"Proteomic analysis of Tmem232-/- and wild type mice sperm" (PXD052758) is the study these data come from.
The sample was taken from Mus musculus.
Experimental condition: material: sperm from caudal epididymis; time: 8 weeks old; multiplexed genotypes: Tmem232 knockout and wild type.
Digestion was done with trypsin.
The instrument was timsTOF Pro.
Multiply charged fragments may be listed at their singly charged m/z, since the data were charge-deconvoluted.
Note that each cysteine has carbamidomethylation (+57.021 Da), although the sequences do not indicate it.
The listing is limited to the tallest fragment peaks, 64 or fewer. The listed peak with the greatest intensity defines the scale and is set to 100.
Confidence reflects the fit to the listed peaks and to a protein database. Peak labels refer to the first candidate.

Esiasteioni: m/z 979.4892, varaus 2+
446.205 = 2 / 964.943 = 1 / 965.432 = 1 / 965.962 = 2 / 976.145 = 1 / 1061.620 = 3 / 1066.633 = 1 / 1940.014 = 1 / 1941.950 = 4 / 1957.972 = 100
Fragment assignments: y(10)+ (1061.620), b(4)+ (446.205), precursor+ (1957.972)
Candidates, best first: {"(+26)-QGFSYQCPHGQVVVAVR": "40%", "something unlisted": "60%"}
Precursor neutral mass: 1956.964 Da